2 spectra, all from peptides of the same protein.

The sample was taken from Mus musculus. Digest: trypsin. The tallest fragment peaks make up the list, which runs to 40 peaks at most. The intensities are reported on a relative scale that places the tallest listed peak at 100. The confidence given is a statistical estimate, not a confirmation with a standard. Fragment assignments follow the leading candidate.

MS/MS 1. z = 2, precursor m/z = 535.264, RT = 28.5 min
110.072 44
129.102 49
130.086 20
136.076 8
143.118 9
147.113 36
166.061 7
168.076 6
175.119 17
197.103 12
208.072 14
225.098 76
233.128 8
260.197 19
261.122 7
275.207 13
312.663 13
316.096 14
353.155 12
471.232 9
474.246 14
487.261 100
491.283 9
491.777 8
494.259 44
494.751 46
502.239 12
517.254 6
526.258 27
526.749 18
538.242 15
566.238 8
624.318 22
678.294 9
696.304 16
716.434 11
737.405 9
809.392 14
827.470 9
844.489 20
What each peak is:
175.119 y1 +R
487.261 y4 +PNT
624.318 y5 +H
312.663 y5++
737.405 y6 +L
471.232 y8++ +GM(ox)
168.076 b2-H2O
316.096 b3-NH3
566.238 b5-NH3
526.258 precursor-H2O++
526.749 precursor-NH3++
110.072 imm(H)
Best hit: QGM(ox)LHPNTR
Probability correct: 0.99

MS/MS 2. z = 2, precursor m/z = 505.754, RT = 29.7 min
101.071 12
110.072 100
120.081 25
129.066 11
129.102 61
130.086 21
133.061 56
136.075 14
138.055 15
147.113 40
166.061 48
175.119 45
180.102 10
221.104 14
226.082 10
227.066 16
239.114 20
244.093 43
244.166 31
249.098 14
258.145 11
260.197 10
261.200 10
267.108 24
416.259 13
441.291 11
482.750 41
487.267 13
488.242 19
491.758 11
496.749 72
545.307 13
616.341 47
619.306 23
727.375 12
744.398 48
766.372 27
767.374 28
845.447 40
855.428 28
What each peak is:
175.119 y1 +R
416.259 y3 +LQ
545.307 y4 +E
616.341 y5 +A
744.398 y6 +Q
845.447 y7 +T
166.061 b1 +(fo)-H
267.108 b2 +T
727.375 y6-NH3
249.098 b2-H2O
239.114 a2
496.749 precursor-H2O++
101.071 imm(Q)
110.072 imm(H)
Best hit: (fo)-HTQAELQR
Probability correct: 0.90

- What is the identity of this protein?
  Laminin subunit beta-2 (Lamb2, Q61292).